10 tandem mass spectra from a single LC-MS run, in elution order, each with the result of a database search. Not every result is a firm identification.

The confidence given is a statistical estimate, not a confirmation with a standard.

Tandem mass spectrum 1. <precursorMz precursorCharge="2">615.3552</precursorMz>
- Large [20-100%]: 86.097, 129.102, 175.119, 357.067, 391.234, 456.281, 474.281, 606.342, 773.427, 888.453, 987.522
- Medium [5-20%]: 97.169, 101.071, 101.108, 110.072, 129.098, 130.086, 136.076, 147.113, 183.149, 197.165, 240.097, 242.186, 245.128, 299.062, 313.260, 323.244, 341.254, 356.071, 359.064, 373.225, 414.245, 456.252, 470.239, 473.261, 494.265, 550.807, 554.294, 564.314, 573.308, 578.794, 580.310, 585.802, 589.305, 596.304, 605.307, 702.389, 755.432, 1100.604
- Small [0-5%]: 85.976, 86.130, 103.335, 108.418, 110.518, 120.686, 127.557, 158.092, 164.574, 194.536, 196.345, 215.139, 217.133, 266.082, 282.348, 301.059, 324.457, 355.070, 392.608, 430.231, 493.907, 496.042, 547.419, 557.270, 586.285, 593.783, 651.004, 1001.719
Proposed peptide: KLVDAIDNGKR picked at isotope +1
Conf.: very strong
Bond coverage: 8 of 10 | Observed mass: 1228.696 Da (M+1 peak)
Fragment ions: y9 987.52; y8 888.45; y1 175.12; y7 773.43; imm(L/I) 86.10; precursor-NH3^2 606.34; b4 456.28; y4 474.28; y10 1100.60; b3 341.25; y5 589.31; b2 242.19; y9^2 494.27; y6 702.39; y10^2 550.81; a1 101.11; b3-H2O 323.24; b7 755.43; a3 313.26; y1-NH3 158.09

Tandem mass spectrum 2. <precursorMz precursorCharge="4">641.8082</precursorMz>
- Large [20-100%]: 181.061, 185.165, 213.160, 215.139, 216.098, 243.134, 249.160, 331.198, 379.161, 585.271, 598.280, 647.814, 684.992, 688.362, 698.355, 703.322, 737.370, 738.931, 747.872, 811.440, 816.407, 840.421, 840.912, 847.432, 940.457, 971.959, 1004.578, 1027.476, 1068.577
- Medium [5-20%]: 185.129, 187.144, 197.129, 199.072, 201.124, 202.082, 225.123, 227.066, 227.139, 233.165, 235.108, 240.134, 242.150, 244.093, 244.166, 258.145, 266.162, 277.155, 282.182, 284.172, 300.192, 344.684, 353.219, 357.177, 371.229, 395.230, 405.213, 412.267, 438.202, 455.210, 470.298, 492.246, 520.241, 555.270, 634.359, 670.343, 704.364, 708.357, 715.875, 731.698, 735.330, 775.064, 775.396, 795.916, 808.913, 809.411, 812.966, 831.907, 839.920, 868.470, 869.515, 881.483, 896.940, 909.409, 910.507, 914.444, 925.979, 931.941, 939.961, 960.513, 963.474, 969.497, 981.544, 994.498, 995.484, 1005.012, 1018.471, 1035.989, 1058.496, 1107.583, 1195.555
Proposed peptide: SQYIQDFWSIVHAM(ox)PSEDKHK picked at isotope +2
Conf.: very strong
Bond coverage: 14 of 20 | Observed mass: 2563.204 Da (M+2 peak)
Fragment ions: b2 216.10; y13^2 747.87; y14^2 840.91; b3 379.16; y7 840.42; y16-CH4SO^2 13C 940.46; y16^2 971.96; y10^2 598.28; y17-NH3^2 1027.48; y11^2 647.81; y2 284.17; y15^2 914.44; y13-CH4SO^2 715.88; b2-NH3 199.07; b6 735.33; y2-H2O 266.16; y17^2 1035.99; y3 412.27; y9 1058.50; y14-CH4SO^2 13C 809.41; y10 1195.56; b4 492.25; y9-CH4SO 994.50; int. VHAM(ox) 455.21; int. YIQD 520.24; int. QYI 405.21; y14-CH4SO^2 808.91; b17^2 1018.47; y14-H2O^2 831.91; y16-CH4SO^2 939.96; int. IQD 357.18; int. SIV-H2O 282.18; int. SIV 300.19

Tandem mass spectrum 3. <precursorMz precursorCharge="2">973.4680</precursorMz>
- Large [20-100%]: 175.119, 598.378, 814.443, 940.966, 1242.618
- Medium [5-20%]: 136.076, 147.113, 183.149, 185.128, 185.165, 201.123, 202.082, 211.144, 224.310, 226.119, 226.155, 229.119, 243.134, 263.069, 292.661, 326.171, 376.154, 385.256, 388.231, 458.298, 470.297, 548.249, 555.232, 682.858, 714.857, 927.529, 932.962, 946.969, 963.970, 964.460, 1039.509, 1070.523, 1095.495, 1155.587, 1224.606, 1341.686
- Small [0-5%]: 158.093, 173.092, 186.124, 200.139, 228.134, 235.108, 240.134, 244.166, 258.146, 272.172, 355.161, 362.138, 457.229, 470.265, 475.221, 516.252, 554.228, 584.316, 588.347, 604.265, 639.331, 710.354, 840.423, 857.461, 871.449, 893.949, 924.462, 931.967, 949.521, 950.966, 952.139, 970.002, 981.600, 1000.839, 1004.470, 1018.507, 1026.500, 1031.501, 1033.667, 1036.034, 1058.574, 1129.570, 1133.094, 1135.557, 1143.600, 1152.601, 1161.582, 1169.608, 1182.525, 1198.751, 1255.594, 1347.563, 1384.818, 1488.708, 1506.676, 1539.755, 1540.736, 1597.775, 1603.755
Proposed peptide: VEIDM(ox)VSC(nem)LPETVNVR picked at isotope +1
Conf.: strong
Bond coverage: 11 of 15 | Observed mass: 1944.921 Da (M+1 peak)
Fragment ions: y10 1242.62; y7 814.44; y1 175.12; b2 229.12; y11 1341.69; precursor-NH3^2 964.46; y9 1155.59; y3 388.23; a2 201.12; int. IDM(ox) 376.15; precursor-H2O^2 963.97; y10-H2O 1224.61; y8 927.53; y13-CH4SO 1539.76; y12 1488.71; int. DM(ox)V 362.14; b5 604.27; b4 457.23; b6-CH4SO 639.33; y13 1603.76; y5 588.35; int. IDM(ox)V 475.22; y1-NH3 158.09

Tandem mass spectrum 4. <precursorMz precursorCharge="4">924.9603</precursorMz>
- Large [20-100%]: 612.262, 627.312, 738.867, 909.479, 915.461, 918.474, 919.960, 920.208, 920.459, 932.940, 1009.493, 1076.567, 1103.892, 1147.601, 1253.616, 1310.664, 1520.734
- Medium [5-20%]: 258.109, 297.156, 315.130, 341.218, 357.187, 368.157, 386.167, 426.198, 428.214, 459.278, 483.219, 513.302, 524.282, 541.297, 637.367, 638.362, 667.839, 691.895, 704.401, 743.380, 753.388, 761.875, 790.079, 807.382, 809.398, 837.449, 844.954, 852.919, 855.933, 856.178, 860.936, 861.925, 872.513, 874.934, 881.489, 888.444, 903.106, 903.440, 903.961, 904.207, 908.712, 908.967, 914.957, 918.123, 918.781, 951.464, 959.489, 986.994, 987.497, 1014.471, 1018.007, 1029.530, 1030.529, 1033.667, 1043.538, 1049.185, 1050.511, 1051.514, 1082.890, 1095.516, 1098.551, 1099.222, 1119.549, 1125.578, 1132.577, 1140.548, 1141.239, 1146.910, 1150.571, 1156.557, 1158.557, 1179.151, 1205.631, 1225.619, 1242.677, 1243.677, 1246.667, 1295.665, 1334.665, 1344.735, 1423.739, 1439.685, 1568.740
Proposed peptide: EQQPAPRPEDFEGKIVTQWYANYDKPM(ox)LVTK picked at isotope +2
Conf.: weak
Observed mass: 3695.812 Da (M+2 peak)
Fragment ions: precursor-NH3^4 920.21; y28^3 1103.89; precursor-NH3^4 13C 920.46; precursor-H2O^4 919.96; b2 258.11; b3-H2O 368.16; y16^2 13C 987.50; y16^2 986.99; b3 386.17; y6 704.40; b15-H2O^2 852.92; b4 483.22; b15^2 861.93; y17^2 1043.54; y11 1295.67

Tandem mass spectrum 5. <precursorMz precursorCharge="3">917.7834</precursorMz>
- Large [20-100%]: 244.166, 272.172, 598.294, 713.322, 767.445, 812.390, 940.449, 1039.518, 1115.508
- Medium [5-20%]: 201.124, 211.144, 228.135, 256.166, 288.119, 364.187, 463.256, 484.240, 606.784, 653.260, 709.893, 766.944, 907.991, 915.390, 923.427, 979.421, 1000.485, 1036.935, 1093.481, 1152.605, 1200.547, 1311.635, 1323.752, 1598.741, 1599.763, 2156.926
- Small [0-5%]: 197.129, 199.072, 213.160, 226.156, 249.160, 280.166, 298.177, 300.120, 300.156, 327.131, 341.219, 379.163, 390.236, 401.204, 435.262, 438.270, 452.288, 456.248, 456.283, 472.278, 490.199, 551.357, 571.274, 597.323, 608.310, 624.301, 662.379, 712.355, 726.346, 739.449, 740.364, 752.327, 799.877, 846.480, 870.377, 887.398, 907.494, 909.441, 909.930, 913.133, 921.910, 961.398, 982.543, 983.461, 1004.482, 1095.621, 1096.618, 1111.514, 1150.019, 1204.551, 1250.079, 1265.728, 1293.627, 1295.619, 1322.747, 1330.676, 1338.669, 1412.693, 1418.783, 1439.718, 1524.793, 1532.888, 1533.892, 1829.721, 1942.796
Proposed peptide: TVYVYNM(ox)IDPVTGEIVQVDPNDPR picked at isotope +1
Conf.: very strong
Bond coverage: 16 of 23 | Observed mass: 2750.328 Da (M+1 peak)
Fragment ions: y2 272.17; y5 598.29; y6 713.32; y9 1039.52; y7 812.39; y8 940.45; b9 1115.51; int. TGE 288.12; b3 364.19; b2 201.12; b11 1311.64; b4 463.26; int. VQ 228.14; int. PVTGE 484.24; b14 1598.74; y10 1152.61; y8-NH3 923.43; b8 1000.49; int. PVTGEI 597.32; b7 887.40; int. DPN 327.13; y12 1338.67; y13 1439.72; int. GEI 300.16; int. NM(ox)ID 490.20; b7-NH3 870.38; int. TGEI 401.20; int. PV 197.13; b5-H2O 608.31; int. PVT 298.18; b8-NH3 983.46; a4 435.26; b11-H2O 1293.63; b6 740.36; int. IV 213.16; int. PVT-H2O 280.17; int. IVQ 341.22

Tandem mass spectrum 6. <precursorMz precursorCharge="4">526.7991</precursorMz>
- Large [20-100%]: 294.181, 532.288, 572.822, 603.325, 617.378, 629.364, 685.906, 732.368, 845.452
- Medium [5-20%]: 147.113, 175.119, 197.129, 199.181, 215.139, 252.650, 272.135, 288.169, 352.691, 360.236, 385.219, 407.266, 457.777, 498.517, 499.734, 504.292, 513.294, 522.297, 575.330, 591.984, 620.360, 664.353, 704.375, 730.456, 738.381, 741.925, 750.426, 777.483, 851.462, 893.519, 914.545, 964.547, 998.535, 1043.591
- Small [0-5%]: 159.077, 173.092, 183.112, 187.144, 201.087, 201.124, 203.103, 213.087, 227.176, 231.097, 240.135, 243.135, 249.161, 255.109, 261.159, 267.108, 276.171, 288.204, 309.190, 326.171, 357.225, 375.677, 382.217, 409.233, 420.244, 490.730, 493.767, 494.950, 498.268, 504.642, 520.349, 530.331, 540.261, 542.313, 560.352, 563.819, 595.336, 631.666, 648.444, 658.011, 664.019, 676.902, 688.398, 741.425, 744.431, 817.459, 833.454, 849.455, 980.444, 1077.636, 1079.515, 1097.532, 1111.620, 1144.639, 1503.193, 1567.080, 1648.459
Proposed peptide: DRLFAEILTEHEKLIFK picked at isotope +2
Conf.: very strong
Bond coverage: 15 of 16 | Observed mass: 2103.167 Da (M+2 peak)
Fragment ions: b6 732.37; y10^2 629.36; y9^2 572.82; b5 603.33; b4 532.29; y2 294.18; y11^2 685.91; b7 845.45; y1 147.11; y7^2 457.78; a6 704.38; b3 385.22; y10-H2O^2 620.36; a5 575.33; y12^2 750.43; y7 914.55; b2 272.14; y6 777.48; int. LT-H2O 197.13; a4 504.29; int. IL-CO 199.18; int. LT 215.14; y3 407.27; y8-H2O^2 513.29; y12-H2O^2 13C 741.93; y8^2 522.30; y8 1043.59; int. AE 201.09; y12-H2O^2 741.43; y2-H2O 276.17; b2-NH3 255.11; int. EH 267.11; int. TE-H2O 213.09; int. IL 227.18; y5 648.44; y9 1144.64; a7 817.46; y9-H2O^2 563.82; y11-H2O^2 676.90; y4 520.35; int. LT-CO 187.14; int. TE 231.10; int. TE-CO 203.10; a3 357.23; int. AE-CO 173.09; int. LF 261.16; int. EI 243.14; y9^3 382.22

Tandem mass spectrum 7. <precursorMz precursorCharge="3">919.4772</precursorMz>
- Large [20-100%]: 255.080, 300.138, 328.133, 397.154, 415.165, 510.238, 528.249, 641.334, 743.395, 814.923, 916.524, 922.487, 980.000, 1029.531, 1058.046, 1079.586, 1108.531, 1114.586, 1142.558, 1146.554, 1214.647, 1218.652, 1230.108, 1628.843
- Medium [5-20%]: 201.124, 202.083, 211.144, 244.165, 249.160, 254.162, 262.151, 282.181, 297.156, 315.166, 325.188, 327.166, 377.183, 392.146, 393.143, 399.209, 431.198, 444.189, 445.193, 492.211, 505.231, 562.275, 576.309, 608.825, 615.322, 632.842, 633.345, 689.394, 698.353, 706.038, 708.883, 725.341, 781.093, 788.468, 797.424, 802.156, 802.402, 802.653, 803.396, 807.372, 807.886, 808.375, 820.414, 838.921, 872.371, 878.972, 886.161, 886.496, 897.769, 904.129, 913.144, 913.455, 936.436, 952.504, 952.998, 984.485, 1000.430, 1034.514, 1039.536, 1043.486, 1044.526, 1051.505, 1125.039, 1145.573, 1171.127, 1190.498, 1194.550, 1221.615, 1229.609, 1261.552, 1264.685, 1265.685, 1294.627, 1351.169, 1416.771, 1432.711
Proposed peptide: C(nem)VSILGVDSKPDSLHYQVISNVTR picked at isotope +1
Conf.: very strong
Bond coverage: 16 of 23 | Observed mass: 2755.410 Da (M+1 peak)
Fragment ions: y19^2 1058.05; y20^2 1114.59; b4-H2O 510.24; b2 328.13; a2 300.14; y22^2 1214.65; b3-H2O 397.15; y16^2 922.49; y17^2 980.00; b3 415.17; y14^2 814.92; y9 1079.59; y14 1628.84; y8 916.52; y18^2 1029.53; b5 641.33; b4 528.25; y6 689.39; y7 788.47; y10^2 608.83; b6 698.35; precursor-H2O^3 913.14; y21^2 1171.13; y5 576.31; int. ISN 315.17; b15^2 838.92; int. SN 202.08; y12^2 708.88; y15^2 878.97; b7 797.42; int. ISN-H2O 297.16; y21^3 781.09; b17^2 984.49; y12 1416.77; int. SI 201.12

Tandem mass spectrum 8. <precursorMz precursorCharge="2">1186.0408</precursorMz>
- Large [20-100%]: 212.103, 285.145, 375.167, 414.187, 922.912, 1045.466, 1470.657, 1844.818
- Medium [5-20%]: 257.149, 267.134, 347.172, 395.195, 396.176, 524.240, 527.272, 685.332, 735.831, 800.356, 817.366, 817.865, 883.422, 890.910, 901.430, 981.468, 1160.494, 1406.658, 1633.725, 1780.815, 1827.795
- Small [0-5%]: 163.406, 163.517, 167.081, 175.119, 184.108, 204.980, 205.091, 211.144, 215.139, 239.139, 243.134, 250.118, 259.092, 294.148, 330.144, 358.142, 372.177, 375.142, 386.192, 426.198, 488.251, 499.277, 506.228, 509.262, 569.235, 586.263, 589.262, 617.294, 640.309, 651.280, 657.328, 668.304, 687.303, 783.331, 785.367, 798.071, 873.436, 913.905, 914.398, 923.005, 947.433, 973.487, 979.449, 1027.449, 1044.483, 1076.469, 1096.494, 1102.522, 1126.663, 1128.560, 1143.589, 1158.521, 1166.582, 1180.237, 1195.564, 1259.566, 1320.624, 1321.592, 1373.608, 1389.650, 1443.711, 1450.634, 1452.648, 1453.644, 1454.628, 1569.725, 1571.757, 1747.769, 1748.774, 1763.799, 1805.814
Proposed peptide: (ac)-LEEIPNYPNVDPFNYETM(ox)K
Conf.: moderate
Observed mass: 2370.067 Da
Fragment ions: b3 414.19; y12 1470.66; y8 1045.47; int. PNY 375.17; y15 1844.82; y15^2 922.91; int. PN 212.10; b2 285.15; b4 527.27; y9 1160.49; b12-NH3 1406.66; y8-CH4SO 981.47; b7 901.43; y15-CH4SO 1780.82; int. PNYPNV 685.33; y15-CH4SO^2 890.91; y13^2 13C 817.87; b2-H2O 267.13; y13^2 817.37; y13 1633.73; a2 257.15; y3 395.20; y12^2 735.83; y15-NH3 1827.80; b3-H2O 396.18; y4 524.24; b7-H2O 883.42; a4 499.28; y2 294.15; int. PNVD 426.20; a3 386.19; y12-NH3 1453.64; y9-CH4SO 1096.49; int. EEI 372.18; y16^2 979.45; y15-NH3^2 914.40; y6-H2O 783.33; y5 687.30; int. PNYPN 586.26; b4-H2O 509.26; y11 1373.61; y12-H2O 1452.65; y13-CH4SO 1569.73; y8-H2O 1027.45; int. EI 243.13; y14 13C 1748.77; int. PN-CO 184.11; int. EI-CO 215.14; y10 1259.57; y13-CH4SO^2 785.37; int. IP 211.14; int. IPNY 488.25; y14 1747.77; int. EE 259.09; a7 873.44; y15-H2O^2 913.91; y10-CH4SO 1195.56; int. PFNYE 651.28; y4-H2O 506.23

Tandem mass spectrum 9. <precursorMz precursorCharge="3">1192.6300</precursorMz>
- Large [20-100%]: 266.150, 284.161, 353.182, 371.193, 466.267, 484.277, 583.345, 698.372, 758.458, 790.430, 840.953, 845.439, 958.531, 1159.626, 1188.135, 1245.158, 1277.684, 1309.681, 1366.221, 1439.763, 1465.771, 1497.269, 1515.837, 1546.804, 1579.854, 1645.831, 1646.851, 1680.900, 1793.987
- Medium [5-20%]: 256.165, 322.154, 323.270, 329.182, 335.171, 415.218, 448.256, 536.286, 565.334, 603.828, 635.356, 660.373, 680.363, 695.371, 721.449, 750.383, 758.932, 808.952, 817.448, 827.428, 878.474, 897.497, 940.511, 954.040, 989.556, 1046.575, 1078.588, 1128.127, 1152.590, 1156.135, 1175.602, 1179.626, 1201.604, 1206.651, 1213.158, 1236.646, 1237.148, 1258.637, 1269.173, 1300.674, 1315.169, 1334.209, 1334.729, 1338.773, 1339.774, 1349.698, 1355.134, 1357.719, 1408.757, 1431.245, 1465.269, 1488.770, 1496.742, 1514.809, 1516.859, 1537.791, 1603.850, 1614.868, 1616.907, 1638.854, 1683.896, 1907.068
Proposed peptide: (ac)-IQSIVDFIENGPENALLTPYIQSLKDVTIM(ox)R
Conf.: strong
Bond coverage: 24 of 30 | Observed mass: 3574.868 Da
Fragment ions: y23^2 1309.68; b4-H2O 466.27; b6 698.37; y21^2 1188.14; y13^2 790.43; y13 1579.85; b3-H2O 353.18; b3 371.19; b4 484.28; b7 845.44; y24^2 1366.22; y22^2 1245.16; y26^2 1497.27; b2 284.16; y20^2 1159.63; b5 583.35; y14^2 840.95; y27^2 1546.80; y14 1680.90; b2-H2O 266.15; y29^2 1646.85; y25^2 1439.76; y12-NH3 1465.77; y15 1793.99; b8 958.53; y23-CH4SO^2 1277.68; y23-H2O^2 1300.67; b6-H2O 680.36; a7 817.45; b11 1258.64; y16^2 954.04; y5 635.36; y4 536.29; y22-NH3^2 13C 1237.15; y15^2 897.50; y6 750.38; y14-CH4SO 1616.91; b7-H2O 827.43; y10 1206.65; y24-NH3^2 1357.72; y16 1907.07; y21-CH4SO^2 1156.14; y26-CH4SO^2 1465.27; y18^2 1046.58; y7 878.47; y17^2 989.56; y27-CH4SO^2 1514.81; y9 1078.59; y2 322.15; b5-H2O 565.33; y22-CH4SO^2 1213.16; y29-CH4SO^2 1614.87; y25-NH3^2 1431.25; y10^2 603.83; a2 256.17; y14-CH4SO^2 808.95; y21-NH3^2 1179.63; b8-H2O 940.51; b10 1201.60; y22-NH3^2 1236.65; y27-H2O^2 1537.79; int. QSI 329.18; int. SIVD 415.22; y11^2 660.37

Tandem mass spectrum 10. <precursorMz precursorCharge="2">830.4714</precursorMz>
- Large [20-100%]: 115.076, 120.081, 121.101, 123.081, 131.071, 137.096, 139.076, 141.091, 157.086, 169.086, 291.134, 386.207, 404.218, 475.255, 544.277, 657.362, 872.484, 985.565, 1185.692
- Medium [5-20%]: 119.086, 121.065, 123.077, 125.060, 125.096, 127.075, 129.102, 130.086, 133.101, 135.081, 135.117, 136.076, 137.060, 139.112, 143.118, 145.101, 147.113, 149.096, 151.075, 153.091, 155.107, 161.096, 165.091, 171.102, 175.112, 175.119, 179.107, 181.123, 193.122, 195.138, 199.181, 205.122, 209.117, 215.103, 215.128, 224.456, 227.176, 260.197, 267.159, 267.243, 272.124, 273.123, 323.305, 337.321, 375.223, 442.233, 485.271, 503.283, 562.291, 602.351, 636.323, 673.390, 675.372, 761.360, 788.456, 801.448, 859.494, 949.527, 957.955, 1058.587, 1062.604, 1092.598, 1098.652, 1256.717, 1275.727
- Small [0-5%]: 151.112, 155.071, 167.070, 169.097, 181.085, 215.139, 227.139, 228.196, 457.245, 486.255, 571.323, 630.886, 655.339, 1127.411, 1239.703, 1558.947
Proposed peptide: (ac)-FTLASLLAQAVQDIK
Conf.: moderate
Observed mass: 1658.928 Da
Fragment ions: b5-H2O 544.28; y8 872.48; b6-H2O 657.36; b3 404.22; y9 985.57; b2 291.13; imm(F) 120.08; y11 1185.69; b3-H2O 386.21; b4 475.26; y5 602.35; y1-NH3 130.09; y1-H2O 129.10; y7 801.45; y2 260.20; y1 147.11; b2-H2O 273.12; y6 673.39; b7 788.46; y4 503.28; b6 675.37; y4-H2O 485.27; y3 375.22; y10 1098.65; b5 562.29; y12 1256.72; b10 1058.59; b8 859.49; y12-NH3 1239.70; y4-NH3 486.26; b4-H2O 457.25

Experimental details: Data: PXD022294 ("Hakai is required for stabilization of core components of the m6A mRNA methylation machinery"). In terms of species, the sample is from Drosophila melanogaster. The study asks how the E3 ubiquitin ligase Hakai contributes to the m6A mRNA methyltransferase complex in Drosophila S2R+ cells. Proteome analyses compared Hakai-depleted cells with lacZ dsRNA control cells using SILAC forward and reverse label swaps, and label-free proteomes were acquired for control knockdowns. Experimental condition: strain: S2R+; material: cells; genotype: control knockdown (lacZ dsRNA). Enzyme used for proteolysis: trypsin. Peptides were fragmented with HCD and the spectra were recorded on Q Exactive Plus.